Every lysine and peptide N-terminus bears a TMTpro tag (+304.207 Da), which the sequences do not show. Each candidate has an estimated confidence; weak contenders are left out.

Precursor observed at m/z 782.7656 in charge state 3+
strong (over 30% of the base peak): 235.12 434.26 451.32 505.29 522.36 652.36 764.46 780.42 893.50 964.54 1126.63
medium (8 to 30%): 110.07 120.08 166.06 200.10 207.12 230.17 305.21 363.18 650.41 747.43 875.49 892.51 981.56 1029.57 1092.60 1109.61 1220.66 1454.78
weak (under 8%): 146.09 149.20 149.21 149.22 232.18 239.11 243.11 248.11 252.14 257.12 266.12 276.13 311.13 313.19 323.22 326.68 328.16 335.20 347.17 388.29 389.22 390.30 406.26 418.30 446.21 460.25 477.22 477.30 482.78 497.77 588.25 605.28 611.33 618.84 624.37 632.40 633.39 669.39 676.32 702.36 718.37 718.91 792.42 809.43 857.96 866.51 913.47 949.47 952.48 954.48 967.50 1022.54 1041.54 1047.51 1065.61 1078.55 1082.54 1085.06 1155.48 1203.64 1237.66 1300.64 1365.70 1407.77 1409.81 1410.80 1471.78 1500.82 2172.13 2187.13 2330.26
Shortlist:
#1 EAFQLAQQPHQNQAK	firm
Molecular formula: C91[13C]14H166N26[15N]4O30
Mass error: +0.5 ppm
Intensity explained: 78%
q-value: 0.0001
From protein: Non-SMC condensin I complex, subunit G (Ncapg, E9PWG6)
Protein positions: 12-26
Organism: Mus musculus
Measured neutral mass: 2345.275 Da
Marked peaks: immonium H at 110.07 | immonium F at 120.08 | AQ internal at 200.10 | PH-CO internal at 207.12 | PH internal at 235.12 | QN internal at 243.11 | QQ internal at 257.12 | HQ internal at 266.12 | FQ internal at 276.13 | whole tag at 305.21 | QLA internal at 313.19 | AQQ internal at 328.16 | AFQ internal at 347.17 | QPH internal at 363.18 | FQL internal at 389.22 | a1 at 406.26 | b1 at 434.26 | y1 at 451.32 | AFQL internal at 460.25 | PHQN internal at 477.22 | a2 at 477.30 | b2 at 505.29 | y2 at 522.36 | PHQNQ internal at 605.28 | a3 at 624.37 | y3-H2O at 632.40 | y3-NH3 at 633.39 | y3 at 650.41 | b3 at 652.36 | PHQNQA internal at 676.32 | y4-NH3 at 747.43 | y4 at 764.46 | b4 at 780.42 | b5-H2O at 875.49 | y5 at 892.51 | b5 at 893.50 | b6 at 964.54 | y6 at 1029.57 | b7 at 1092.60 | y7-NH3 at 1109.61 | y7 at 1126.63 | b8-NH3 at 1203.64 | b8 at 1220.66 | y8-NH3 at 1237.66 | b10 at 1454.78

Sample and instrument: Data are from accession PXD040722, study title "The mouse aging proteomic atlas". The sample under study is from Mus musculus. Experimental condition: strain: C57BL/6J; genotype: wild type; mixed in run: ages 6, 15, 24 and 30 months. The digest was prepared with trypsin. Run on Orbitrap Fusion Lumos.